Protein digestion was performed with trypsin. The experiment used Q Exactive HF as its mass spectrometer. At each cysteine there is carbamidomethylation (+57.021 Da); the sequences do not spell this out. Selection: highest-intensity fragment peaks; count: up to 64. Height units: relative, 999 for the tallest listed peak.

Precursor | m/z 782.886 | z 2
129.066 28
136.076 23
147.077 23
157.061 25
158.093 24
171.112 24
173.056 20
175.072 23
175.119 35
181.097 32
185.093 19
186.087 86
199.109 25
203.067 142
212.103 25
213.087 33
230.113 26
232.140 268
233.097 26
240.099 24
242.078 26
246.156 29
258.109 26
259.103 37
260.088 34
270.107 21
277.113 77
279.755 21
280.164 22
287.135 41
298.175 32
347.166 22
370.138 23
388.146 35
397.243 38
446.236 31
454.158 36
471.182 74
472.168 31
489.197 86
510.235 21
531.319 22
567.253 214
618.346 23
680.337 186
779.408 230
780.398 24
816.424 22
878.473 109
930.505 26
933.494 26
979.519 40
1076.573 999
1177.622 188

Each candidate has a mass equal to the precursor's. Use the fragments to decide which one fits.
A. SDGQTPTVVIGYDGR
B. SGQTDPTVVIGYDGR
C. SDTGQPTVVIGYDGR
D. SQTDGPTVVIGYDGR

A, peptide SDGQTPTVVIGYDGR. For the b and y ions, the match counts are 15 for A, 11 for B, 12 for C and 11 for D.

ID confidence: very high
Annotation: 136.08: immonium Y, 158.09: y1-NH3, 171.11: internal IG, 173.06: internal DG, 175.07: a2, 175.12: y1, 181.10: internal TP-H2O, 186.09: internal GQ, 199.11: internal TP, 203.07: b2, 212.10: internal QT-H2O, 230.11: internal QT, 232.14: y2, 242.08: b3-H2O, 260.09: b3, 280.16: internal PTV-H2O, 287.14: internal GQT, 298.18: internal PTV, 347.17: y3, 370.14: b4-H2O, 388.15: b4, 397.24: internal PTVV, 471.18: b5-H2O, 472.17: b5-NH3, 489.20: b5, 510.24: y4, 567.25: y5, 680.34: y6, 779.41: y7, 878.47: y8, 979.52: y9, 1076.57: y10, 1177.62: y11